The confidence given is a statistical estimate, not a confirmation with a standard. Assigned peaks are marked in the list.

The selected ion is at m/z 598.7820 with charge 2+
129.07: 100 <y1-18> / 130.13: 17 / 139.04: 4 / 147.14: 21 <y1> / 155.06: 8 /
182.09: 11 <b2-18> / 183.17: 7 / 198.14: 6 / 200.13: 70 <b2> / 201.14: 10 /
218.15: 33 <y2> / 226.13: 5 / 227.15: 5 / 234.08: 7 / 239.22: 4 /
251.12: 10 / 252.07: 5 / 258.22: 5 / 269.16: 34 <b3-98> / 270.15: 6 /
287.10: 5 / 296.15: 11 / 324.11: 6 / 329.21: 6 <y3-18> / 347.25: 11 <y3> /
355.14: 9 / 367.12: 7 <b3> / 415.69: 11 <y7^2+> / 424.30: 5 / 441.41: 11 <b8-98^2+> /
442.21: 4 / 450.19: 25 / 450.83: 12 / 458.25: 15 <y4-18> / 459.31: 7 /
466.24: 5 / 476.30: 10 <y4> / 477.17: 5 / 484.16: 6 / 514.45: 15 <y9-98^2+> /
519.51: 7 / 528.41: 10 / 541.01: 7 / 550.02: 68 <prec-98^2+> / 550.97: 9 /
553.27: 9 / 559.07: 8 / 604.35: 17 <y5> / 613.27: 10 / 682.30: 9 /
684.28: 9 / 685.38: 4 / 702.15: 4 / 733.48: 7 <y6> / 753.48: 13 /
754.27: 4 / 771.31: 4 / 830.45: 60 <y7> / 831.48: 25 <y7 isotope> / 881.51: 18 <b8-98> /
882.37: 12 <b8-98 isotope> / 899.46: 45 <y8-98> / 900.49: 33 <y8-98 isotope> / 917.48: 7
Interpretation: AKS(ph)PEKEEAK
ID confidence: 99%
Close rivals: none
Modified residues: phosphorylation on S3
Elemental formula: C47H82N13O21P
Calculated monoisotopic mass: 1195.5486 Da
Precursor mass error: +0.7 ppm
Matched intensity: 67%
Taxon: Mus musculus
Measured neutral mass: 1195.549 Da

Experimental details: Derived from Mus musculus. Acquisition instrument: Orbitrap Fusion Lumos. The fragment scans are low resolution (about ±0.5 m/z).